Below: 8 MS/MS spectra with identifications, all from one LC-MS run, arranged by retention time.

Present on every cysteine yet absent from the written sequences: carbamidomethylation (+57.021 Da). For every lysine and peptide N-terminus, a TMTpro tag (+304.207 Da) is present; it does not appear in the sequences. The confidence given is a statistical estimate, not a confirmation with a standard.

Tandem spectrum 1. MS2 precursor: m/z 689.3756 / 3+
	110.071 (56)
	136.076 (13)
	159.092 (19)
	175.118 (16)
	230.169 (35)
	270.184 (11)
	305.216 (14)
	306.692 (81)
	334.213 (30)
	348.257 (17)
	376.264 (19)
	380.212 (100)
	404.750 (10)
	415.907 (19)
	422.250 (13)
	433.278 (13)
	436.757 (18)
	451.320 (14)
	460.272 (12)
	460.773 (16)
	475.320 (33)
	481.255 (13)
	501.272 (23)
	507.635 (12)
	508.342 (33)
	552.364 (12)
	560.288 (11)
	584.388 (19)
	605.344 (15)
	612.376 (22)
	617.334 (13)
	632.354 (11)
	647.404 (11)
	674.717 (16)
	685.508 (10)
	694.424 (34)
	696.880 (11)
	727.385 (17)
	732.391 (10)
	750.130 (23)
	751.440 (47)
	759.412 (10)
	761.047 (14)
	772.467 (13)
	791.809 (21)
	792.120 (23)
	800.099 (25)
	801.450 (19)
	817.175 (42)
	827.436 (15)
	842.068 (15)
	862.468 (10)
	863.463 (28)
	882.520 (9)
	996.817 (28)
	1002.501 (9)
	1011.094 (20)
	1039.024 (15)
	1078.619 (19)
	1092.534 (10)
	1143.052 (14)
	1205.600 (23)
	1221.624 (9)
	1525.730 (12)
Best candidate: VAHM(ox)IEWQGWGK
Probability: 99%
Could also be: n/a
Chemical formula: C83[13C]14H146N20[15N]4O23S
Share of listed intensity explained: 40%
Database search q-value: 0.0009
Peak identities:
	110.071 (56) "imm. H"
	136.076 (13) "none"
	159.092 (19) "imm. W"
	175.118 (16) "none"
	230.169 (35) "none"
	270.184 (11) "none"
	305.216 (14) "cleaved tag"
	306.692 (81) "b3++"
	334.213 (30) "none"
	348.257 (17) "none"
	376.264 (19) "none"
	380.212 (100) "b4++"
	404.750 (10) "none"
	415.907 (19) "none"
	422.250 (13) "none"
	433.278 (13) "none"
	436.757 (18) "b5++"
	451.320 (14) "y1"
	460.272 (12) "none"
	460.773 (16) "none"
	475.320 (33) "b2"
	481.255 (13) "none"
	501.272 (23) "b6++"
	507.635 (12) "none"
	508.342 (33) "y2"
	552.364 (12) "none"
	560.288 (11) "none"
	584.388 (19) "a3"
	605.344 (15) "none"
	612.376 (22) "b3"
	617.334 (13) "none"
	632.354 (11) "none"
	647.404 (11) "none"
	674.717 (16) "none"
	685.508 (10) "none"
	694.424 (34) "y3"
	696.880 (11) "none"
	727.385 (17) "none"
	732.391 (10) "none"
	750.130 (23) "none"
	751.440 (47) "y4"
	759.412 (10) "b4"
	761.047 (14) "none"
	772.467 (13) "none"
	791.809 (21) "none"
	792.120 (23) "none"
	800.099 (25) "none"
	801.450 (19) "none"
	817.175 (42) "none"
	827.436 (15) "none"
	842.068 (15) "none"
	862.468 (10) "y5-NH3"
	863.463 (28) "none"
	882.520 (9) "none"
	996.817 (28) "none"
	1002.501 (9) "none"
	1011.094 (20) "none"
	1039.024 (15) "none"
	1078.619 (19) "none"
	1092.534 (10) "none"
	1143.052 (14) "none"
	1205.600 (23) "none"
	1221.624 (9) "none"
	1525.730 (12) "none"

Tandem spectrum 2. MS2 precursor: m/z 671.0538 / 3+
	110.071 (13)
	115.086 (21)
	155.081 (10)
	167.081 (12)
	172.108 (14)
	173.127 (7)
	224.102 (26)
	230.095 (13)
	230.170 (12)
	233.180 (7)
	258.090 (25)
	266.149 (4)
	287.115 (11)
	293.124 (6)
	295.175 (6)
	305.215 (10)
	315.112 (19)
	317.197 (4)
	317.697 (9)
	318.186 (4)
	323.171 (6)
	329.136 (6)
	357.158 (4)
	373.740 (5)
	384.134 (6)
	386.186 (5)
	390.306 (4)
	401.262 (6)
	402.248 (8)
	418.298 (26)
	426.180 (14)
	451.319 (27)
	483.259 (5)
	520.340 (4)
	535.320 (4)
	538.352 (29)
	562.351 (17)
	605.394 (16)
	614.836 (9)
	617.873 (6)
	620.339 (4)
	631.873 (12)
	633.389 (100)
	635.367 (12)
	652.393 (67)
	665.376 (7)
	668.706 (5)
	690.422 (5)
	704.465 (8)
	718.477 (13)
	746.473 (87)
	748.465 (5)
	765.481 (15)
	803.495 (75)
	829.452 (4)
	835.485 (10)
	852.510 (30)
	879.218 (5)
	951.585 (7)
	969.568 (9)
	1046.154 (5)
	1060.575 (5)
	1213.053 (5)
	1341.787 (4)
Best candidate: ISGAIGPCVSLNSK
Probability: 99%
Could also be: n/a
Chemical formula: C75[13C]14H153N19[15N]4O26S
Share of listed intensity explained: 69%
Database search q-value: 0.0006
Peak identities:
	110.071 (13) "none"
	115.086 (21) "none"
	155.081 (10) "internal GP"
	167.081 (12) "none"
	172.108 (14) "none"
	173.127 (7) "none"
	224.102 (26) "none"
	230.095 (13) "internal PC-CO"
	230.170 (12) "none"
	233.180 (7) "none"
	258.090 (25) "internal PC"
	266.149 (4) "none"
	287.115 (11) "none"
	293.124 (6) "none"
	295.175 (6) "none"
	305.215 (10) "cleaved tag"
	315.112 (19) "internal GPC"
	317.197 (4) "none"
	317.697 (9) "y3-H2O++"
	318.186 (4) "y3-NH3++"
	323.171 (6) "none"
	329.136 (6) "none"
	357.158 (4) "internal PCV"
	373.740 (5) "none"
	384.134 (6) "none"
	386.186 (5) "none"
	390.306 (4) "a1"
	401.262 (6) "none"
	402.248 (8) "none"
	418.298 (26) "b1"
	426.180 (14) "none"
	451.319 (27) "y1"
	483.259 (5) "none"
	520.340 (4) "y2-H2O"
	535.320 (4) "none"
	538.352 (29) "y2"
	562.351 (17) "b3"
	605.394 (16) "a4"
	614.836 (9) "none"
	617.873 (6) "none"
	620.339 (4) "none"
	631.873 (12) "none"
	633.389 (100) "b4"
	635.367 (12) "y3-NH3"
	652.393 (67) "y3"
	665.376 (7) "precursor-NH3+++"
	668.706 (5) "none"
	690.422 (5) "none"
	704.465 (8) "none"
	718.477 (13) "a5"
	746.473 (87) "b5"
	748.465 (5) "none"
	765.481 (15) "y4"
	803.495 (75) "b6"
	829.452 (4) "none"
	835.485 (10) "y5-NH3"
	852.510 (30) "y5"
	879.218 (5) "none"
	951.585 (7) "y6"
	969.568 (9) "none"
	1046.154 (5) "none"
	1060.575 (5) "b8"
	1213.053 (5) "none"
	1341.787 (4) "none"

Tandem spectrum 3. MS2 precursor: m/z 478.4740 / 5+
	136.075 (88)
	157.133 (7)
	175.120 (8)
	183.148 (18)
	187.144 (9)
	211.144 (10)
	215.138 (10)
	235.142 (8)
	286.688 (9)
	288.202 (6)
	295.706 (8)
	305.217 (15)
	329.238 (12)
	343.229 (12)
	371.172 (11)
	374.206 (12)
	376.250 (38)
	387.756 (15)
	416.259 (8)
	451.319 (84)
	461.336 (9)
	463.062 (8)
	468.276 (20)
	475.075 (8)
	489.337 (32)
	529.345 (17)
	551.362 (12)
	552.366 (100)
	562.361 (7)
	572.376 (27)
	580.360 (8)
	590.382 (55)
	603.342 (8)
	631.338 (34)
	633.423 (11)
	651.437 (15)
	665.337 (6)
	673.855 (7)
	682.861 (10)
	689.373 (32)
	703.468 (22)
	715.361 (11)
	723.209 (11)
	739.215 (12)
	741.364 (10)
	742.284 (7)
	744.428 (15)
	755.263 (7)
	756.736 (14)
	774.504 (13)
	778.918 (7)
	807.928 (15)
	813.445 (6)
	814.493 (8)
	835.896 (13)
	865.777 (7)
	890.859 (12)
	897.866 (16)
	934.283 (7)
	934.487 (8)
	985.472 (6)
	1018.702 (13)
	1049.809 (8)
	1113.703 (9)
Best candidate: AITIASQTNCPLYVTK
Probability: 99%
Could also be: n/a
Chemical formula: C94[13C]14H180N22[15N]4O31S
Share of listed intensity explained: 56%
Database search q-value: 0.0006
Peak identities:
	136.075 (88) "imm. Y"
	157.133 (7) "none"
	175.120 (8) "none"
	183.148 (18) "internal PL-CO"
	187.144 (9) "internal IT-CO"
	211.144 (10) "internal PL"
	215.138 (10) "internal IT"
	235.142 (8) "none"
	286.688 (9) "none"
	288.202 (6) "none"
	295.706 (8) "none"
	305.217 (15) "none"
	329.238 (12) "none"
	343.229 (12) "none"
	371.172 (11) "internal CPL"
	374.206 (12) "internal PLY"
	376.250 (38) "b1"
	387.756 (15) "none"
	416.259 (8) "none"
	451.319 (84) "y1"
	461.336 (9) "a2"
	463.062 (8) "none"
	468.276 (20) "none"
	475.075 (8) "precursor-NH3^5"
	489.337 (32) "b2"
	529.345 (17) "none"
	551.362 (12) "none"
	552.366 (100) "y2"
	562.361 (7) "none"
	572.376 (27) "b3-H2O"
	580.360 (8) "none"
	590.382 (55) "b3"
	603.342 (8) "none"
	631.338 (34) "none"
	633.423 (11) "y3-H2O"
	651.437 (15) "y3"
	665.337 (6) "none"
	673.855 (7) "none"
	682.861 (10) "none"
	689.373 (32) "none"
	703.468 (22) "b4"
	715.361 (11) "none"
	723.209 (11) "none"
	739.215 (12) "none"
	741.364 (10) "none"
	742.284 (7) "none"
	744.428 (15) "none"
	755.263 (7) "none"
	756.736 (14) "none"
	774.504 (13) "b5"
	778.918 (7) "none"
	807.928 (15) "y11++"
	813.445 (6) "none"
	814.493 (8) "y4"
	835.896 (13) "none"
	865.777 (7) "none"
	890.859 (12) "none"
	897.866 (16) "none"
	934.283 (7) "none"
	934.487 (8) "none"
	985.472 (6) "none"
	1018.702 (13) "none"
	1049.809 (8) "none"
	1113.703 (9) "none"

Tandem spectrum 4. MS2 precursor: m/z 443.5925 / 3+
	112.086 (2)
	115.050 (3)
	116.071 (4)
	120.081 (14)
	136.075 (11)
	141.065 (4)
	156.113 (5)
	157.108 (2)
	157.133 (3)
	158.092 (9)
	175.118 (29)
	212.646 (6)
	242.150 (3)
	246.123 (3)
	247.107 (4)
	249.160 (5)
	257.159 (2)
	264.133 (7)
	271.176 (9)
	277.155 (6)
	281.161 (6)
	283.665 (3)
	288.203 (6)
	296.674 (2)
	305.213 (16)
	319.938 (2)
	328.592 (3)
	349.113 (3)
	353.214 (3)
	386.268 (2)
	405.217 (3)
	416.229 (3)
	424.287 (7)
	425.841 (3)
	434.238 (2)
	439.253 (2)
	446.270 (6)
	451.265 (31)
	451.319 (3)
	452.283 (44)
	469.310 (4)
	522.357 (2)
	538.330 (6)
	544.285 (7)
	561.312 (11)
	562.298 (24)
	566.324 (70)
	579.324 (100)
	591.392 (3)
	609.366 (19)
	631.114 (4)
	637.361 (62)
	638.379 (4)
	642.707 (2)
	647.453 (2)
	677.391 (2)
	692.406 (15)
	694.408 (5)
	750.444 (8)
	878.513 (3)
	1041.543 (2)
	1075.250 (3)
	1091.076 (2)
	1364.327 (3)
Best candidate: FNALQYLR
Probability: 99%
Could also be: n/a
Chemical formula: C56[13C]7H98N14[15N]2O15
Share of listed intensity explained: 80%
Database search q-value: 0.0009
Peak identities:
	112.086 (2) "imm. R-NH3"
	115.050 (3) "none"
	116.071 (4) "none"
	120.081 (14) "imm. F"
	136.075 (11) "imm. Y"
	141.065 (4) "none"
	156.113 (5) "none"
	157.108 (2) "y1-H2O"
	157.133 (3) "none"
	158.092 (9) "y1-NH3"
	175.118 (29) "y1"
	212.646 (6) "none"
	242.150 (3) "internal LQ"
	246.123 (3) "none"
	247.107 (4) "none"
	249.160 (5) "internal YL-CO"
	257.159 (2) "none"
	264.133 (7) "none"
	271.176 (9) "y2-NH3"
	277.155 (6) "internal YL"
	281.161 (6) "none"
	283.665 (3) "none"
	288.203 (6) "y2"
	296.674 (2) "none"
	305.213 (16) "cleaved tag"
	319.938 (2) "none"
	328.592 (3) "none"
	349.113 (3) "none"
	353.214 (3) "none"
	386.268 (2) "none"
	405.217 (3) "none"
	416.229 (3) "none"
	424.287 (7) "a1"
	425.841 (3) "none"
	434.238 (2) "y3-NH3"
	439.253 (2) "none"
	446.270 (6) "none"
	451.265 (31) "y3"
	451.319 (3) "none"
	452.283 (44) "b1"
	469.310 (4) "none"
	522.357 (2) "none"
	538.330 (6) "a2"
	544.285 (7) "none"
	561.312 (11) "y4-H2O"
	562.298 (24) "y4-NH3"
	566.324 (70) "b2"
	579.324 (100) "y4"
	591.392 (3) "none"
	609.366 (19) "a3"
	631.114 (4) "none"
	637.361 (62) "b3"
	638.379 (4) "none"
	642.707 (2) "none"
	647.453 (2) "none"
	677.391 (2) "none"
	692.406 (15) "y5"
	694.408 (5) "none"
	750.444 (8) "b4"
	878.513 (3) "none"
	1041.543 (2) "none"
	1075.250 (3) "none"
	1091.076 (2) "none"
	1364.327 (3) "none"

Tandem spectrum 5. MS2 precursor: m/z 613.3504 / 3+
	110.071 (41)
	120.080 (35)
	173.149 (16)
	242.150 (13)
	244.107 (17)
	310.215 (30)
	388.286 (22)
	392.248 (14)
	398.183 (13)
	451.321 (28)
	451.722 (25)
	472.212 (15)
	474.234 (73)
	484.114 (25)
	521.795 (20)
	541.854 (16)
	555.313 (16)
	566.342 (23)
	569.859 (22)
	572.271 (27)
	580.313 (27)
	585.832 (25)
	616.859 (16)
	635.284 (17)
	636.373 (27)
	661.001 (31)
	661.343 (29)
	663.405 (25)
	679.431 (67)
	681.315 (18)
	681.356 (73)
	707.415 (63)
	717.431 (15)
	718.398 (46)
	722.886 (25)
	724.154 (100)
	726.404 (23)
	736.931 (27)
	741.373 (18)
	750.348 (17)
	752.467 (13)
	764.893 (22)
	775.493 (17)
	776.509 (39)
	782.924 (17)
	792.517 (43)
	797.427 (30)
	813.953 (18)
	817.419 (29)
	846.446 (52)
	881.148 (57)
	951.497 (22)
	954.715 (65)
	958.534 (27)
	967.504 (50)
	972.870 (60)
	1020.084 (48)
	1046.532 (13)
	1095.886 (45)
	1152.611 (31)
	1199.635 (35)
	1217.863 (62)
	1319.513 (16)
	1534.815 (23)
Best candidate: SYFNMVLIDK
Probability: 90%
Could also be: n/a
Chemical formula: C73[13C]14H138N14[15N]4O22S
Share of listed intensity explained: 13%
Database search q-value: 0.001
Peak identities:
	110.071 (41) "none"
	120.080 (35) "imm. F"
	173.149 (16) "none"
	242.150 (13) "none"
	244.107 (17) "none"
	310.215 (30) "none"
	388.286 (22) "none"
	392.248 (14) "b1"
	398.183 (13) "none"
	451.321 (28) "y1"
	451.722 (25) "none"
	472.212 (15) "none"
	474.234 (73) "none"
	484.114 (25) "none"
	521.795 (20) "none"
	541.854 (16) "none"
	555.313 (16) "b2"
	566.342 (23) "y2"
	569.859 (22) "none"
	572.271 (27) "none"
	580.313 (27) "none"
	585.832 (25) "none"
	616.859 (16) "none"
	635.284 (17) "none"
	636.373 (27) "none"
	661.001 (31) "none"
	661.343 (29) "none"
	663.405 (25) "none"
	679.431 (67) "y3"
	681.315 (18) "none"
	681.356 (73) "none"
	707.415 (63) "none"
	717.431 (15) "none"
	718.398 (46) "none"
	722.886 (25) "none"
	724.154 (100) "none"
	726.404 (23) "none"
	736.931 (27) "none"
	741.373 (18) "none"
	750.348 (17) "none"
	752.467 (13) "none"
	764.893 (22) "none"
	775.493 (17) "y4-NH3"
	776.509 (39) "none"
	782.924 (17) "none"
	792.517 (43) "y4"
	797.427 (30) "none"
	813.953 (18) "none"
	817.419 (29) "none"
	846.446 (52) "none"
	881.148 (57) "none"
	951.497 (22) "none"
	954.715 (65) "none"
	958.534 (27) "none"
	967.504 (50) "none"
	972.870 (60) "none"
	1020.084 (48) "none"
	1046.532 (13) "b6"
	1095.886 (45) "none"
	1152.611 (31) "none"
	1199.635 (35) "none"
	1217.863 (62) "none"
	1319.513 (16) "none"
	1534.815 (23) "none"

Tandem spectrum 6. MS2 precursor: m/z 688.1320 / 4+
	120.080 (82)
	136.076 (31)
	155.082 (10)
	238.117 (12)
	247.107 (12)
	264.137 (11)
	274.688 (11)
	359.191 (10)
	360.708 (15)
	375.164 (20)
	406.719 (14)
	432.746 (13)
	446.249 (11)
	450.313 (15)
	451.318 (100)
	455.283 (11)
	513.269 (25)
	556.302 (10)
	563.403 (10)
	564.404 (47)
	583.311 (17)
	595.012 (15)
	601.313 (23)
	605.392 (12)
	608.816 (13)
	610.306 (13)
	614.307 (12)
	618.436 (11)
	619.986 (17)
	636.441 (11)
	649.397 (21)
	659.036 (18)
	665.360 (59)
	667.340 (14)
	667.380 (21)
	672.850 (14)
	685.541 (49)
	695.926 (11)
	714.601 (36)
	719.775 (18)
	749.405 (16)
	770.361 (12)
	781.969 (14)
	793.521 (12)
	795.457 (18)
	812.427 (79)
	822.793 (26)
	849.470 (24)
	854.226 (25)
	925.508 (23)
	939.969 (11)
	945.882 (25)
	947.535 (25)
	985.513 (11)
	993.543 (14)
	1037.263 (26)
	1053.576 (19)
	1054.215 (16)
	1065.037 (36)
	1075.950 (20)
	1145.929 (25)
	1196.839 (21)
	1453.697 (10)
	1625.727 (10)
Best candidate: ATGMFLQYTVPGTEGVTQLK
Probability: 90%
Could also be: n/a
Chemical formula: C112[13C]14H203N25[15N]4O36S
Share of listed intensity explained: 34%
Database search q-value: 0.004
Peak identities:
	120.080 (82) "imm. F"
	136.076 (31) "imm. Y"
	155.082 (10) "none"
	238.117 (12) "none"
	247.107 (12) "none"
	264.137 (11) "none"
	274.688 (11) "none"
	359.191 (10) "none"
	360.708 (15) "none"
	375.164 (20) "none"
	406.719 (14) "none"
	432.746 (13) "none"
	446.249 (11) "none"
	450.313 (15) "none"
	451.318 (100) "y1"
	455.283 (11) "none"
	513.269 (25) "none"
	556.302 (10) "none"
	563.403 (10) "none"
	564.404 (47) "y2"
	583.311 (17) "none"
	595.012 (15) "none"
	601.313 (23) "none"
	605.392 (12) "none"
	608.816 (13) "none"
	610.306 (13) "none"
	614.307 (12) "none"
	618.436 (11) "none"
	619.986 (17) "none"
	636.441 (11) "none"
	649.397 (21) "none"
	659.036 (18) "none"
	665.360 (59) "b4"
	667.340 (14) "none"
	667.380 (21) "y10++"
	672.850 (14) "none"
	685.541 (49) "none"
	695.926 (11) "none"
	714.601 (36) "none"
	719.775 (18) "none"
	749.405 (16) "none"
	770.361 (12) "none"
	781.969 (14) "none"
	793.521 (12) "y4"
	795.457 (18) "none"
	812.427 (79) "b5"
	822.793 (26) "none"
	849.470 (24) "none"
	854.226 (25) "none"
	925.508 (23) "b6"
	939.969 (11) "none"
	945.882 (25) "none"
	947.535 (25) "none"
	985.513 (11) "none"
	993.543 (14) "none"
	1037.263 (26) "none"
	1053.576 (19) "b7"
	1054.215 (16) "none"
	1065.037 (36) "none"
	1075.950 (20) "none"
	1145.929 (25) "none"
	1196.839 (21) "none"
	1453.697 (10) "none"
	1625.727 (10) "none"

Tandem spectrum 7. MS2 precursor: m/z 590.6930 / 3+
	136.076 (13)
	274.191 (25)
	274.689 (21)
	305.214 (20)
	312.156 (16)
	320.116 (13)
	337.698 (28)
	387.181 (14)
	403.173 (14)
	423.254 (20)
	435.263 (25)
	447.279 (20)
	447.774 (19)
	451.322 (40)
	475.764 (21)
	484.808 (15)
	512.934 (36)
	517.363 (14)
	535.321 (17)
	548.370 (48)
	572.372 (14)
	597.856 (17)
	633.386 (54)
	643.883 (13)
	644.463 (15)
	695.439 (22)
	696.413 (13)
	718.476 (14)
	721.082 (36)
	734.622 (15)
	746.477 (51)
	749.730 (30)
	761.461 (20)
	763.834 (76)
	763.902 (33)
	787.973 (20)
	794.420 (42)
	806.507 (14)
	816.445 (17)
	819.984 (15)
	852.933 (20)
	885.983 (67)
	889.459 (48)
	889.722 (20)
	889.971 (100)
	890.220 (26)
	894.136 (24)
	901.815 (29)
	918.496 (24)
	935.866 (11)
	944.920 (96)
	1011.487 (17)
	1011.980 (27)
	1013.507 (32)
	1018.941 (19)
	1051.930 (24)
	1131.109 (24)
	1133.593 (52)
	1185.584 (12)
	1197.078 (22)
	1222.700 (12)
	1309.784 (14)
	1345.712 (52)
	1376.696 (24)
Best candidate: LSQILTDFPK
Probability: 90%
Could also be: n/a
Chemical formula: C70[13C]14H138N14[15N]4O22
Share of listed intensity explained: 16%
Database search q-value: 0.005
Peak identities:
	136.076 (13) "none"
	274.191 (25) "none"
	274.689 (21) "y2++"
	305.214 (20) "cleaved tag"
	312.156 (16) "none"
	320.116 (13) "none"
	337.698 (28) "none"
	387.181 (14) "none"
	403.173 (14) "none"
	423.254 (20) "none"
	435.263 (25) "none"
	447.279 (20) "none"
	447.774 (19) "none"
	451.322 (40) "y1"
	475.764 (21) "none"
	484.808 (15) "none"
	512.934 (36) "none"
	517.363 (14) "none"
	535.321 (17) "none"
	548.370 (48) "y2"
	572.372 (14) "none"
	597.856 (17) "none"
	633.386 (54) "b3"
	643.883 (13) "none"
	644.463 (15) "none"
	695.439 (22) "y3"
	696.413 (13) "none"
	718.476 (14) "a4"
	721.082 (36) "none"
	734.622 (15) "none"
	746.477 (51) "b4"
	749.730 (30) "none"
	761.461 (20) "none"
	763.834 (76) "none"
	763.902 (33) "none"
	787.973 (20) "none"
	794.420 (42) "none"
	806.507 (14) "none"
	816.445 (17) "none"
	819.984 (15) "none"
	852.933 (20) "none"
	885.983 (67) "none"
	889.459 (48) "none"
	889.722 (20) "none"
	889.971 (100) "none"
	890.220 (26) "none"
	894.136 (24) "none"
	901.815 (29) "none"
	918.496 (24) "none"
	935.866 (11) "none"
	944.920 (96) "none"
	1011.487 (17) "none"
	1011.980 (27) "none"
	1013.507 (32) "none"
	1018.941 (19) "none"
	1051.930 (24) "none"
	1131.109 (24) "none"
	1133.593 (52) "none"
	1185.584 (12) "none"
	1197.078 (22) "none"
	1222.700 (12) "b8"
	1309.784 (14) "none"
	1345.712 (52) "none"
	1376.696 (24) "none"

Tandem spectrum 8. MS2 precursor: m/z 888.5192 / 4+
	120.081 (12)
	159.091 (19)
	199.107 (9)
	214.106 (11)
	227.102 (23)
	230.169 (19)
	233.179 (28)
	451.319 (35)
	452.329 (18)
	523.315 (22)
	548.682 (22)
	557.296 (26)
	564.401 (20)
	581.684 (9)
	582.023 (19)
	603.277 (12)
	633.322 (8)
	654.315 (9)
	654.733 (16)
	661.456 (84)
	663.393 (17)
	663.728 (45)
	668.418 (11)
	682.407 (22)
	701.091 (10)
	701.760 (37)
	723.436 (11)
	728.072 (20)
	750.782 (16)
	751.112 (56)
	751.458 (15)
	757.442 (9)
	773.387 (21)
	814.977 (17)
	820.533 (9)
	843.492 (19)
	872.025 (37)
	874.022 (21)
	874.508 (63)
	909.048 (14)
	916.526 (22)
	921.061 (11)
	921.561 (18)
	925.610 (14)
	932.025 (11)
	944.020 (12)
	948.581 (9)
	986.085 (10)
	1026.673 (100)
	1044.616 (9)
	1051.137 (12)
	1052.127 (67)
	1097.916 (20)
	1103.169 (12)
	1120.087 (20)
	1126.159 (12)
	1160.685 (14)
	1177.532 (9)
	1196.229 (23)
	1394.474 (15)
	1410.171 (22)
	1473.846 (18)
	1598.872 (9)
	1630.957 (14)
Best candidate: ESKKEDLVFIFWAPESAPLK
Probability: 90%
Could also be: n/a
Chemical formula: C143[13C]28H268N28[15N]8O43
Share of listed intensity explained: 23%
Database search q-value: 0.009
Peak identities:
	120.081 (12) "imm. F"
	159.091 (19) "imm. W"
	199.107 (9) "none"
	214.106 (11) "none"
	227.102 (23) "none"
	230.169 (19) "none"
	233.179 (28) "none"
	451.319 (35) "y1"
	452.329 (18) "none"
	523.315 (22) "y7++"
	548.682 (22) "none"
	557.296 (26) "none"
	564.401 (20) "y2"
	581.684 (9) "b7+++"
	582.023 (19) "none"
	603.277 (12) "none"
	633.322 (8) "none"
	654.315 (9) "none"
	654.733 (16) "none"
	661.456 (84) "y3"
	663.393 (17) "none"
	663.728 (45) "b9+++"
	668.418 (11) "none"
	682.407 (22) "none"
	701.091 (10) "none"
	701.760 (37) "none"
	723.436 (11) "none"
	728.072 (20) "none"
	750.782 (16) "none"
	751.112 (56) "none"
	751.458 (15) "none"
	757.442 (9) "none"
	773.387 (21) "none"
	814.977 (17) "none"
	820.533 (9) "none"
	843.492 (19) "none"
	872.025 (37) "b7++"
	874.022 (21) "none"
	874.508 (63) "none"
	909.048 (14) "none"
	916.526 (22) "none"
	921.061 (11) "none"
	921.561 (18) "b8++"
	925.610 (14) "none"
	932.025 (11) "none"
	944.020 (12) "none"
	948.581 (9) "none"
	986.085 (10) "b9-H2O++"
	1026.673 (100) "none"
	1044.616 (9) "none"
	1051.137 (12) "none"
	1052.127 (67) "none"
	1097.916 (20) "none"
	1103.169 (12) "none"
	1120.087 (20) "none"
	1126.159 (12) "none"
	1160.685 (14) "none"
	1177.532 (9) "none"
	1196.229 (23) "none"
	1394.474 (15) "none"
	1410.171 (22) "none"
	1473.846 (18) "none"
	1598.872 (9) "none"
	1630.957 (14) "none"

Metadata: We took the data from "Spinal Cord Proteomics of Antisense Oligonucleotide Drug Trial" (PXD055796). The biological source of the sample is Homo sapiens. Experimental condition: run type: fraction series; material: spinal cord tissue; extract: high-pH reversed-phase peptide fraction; fraction: 24. The proteins had been digested by trypsin. Tandem mass spectra were obtained on Orbitrap Astral by means of HCD fragmentation.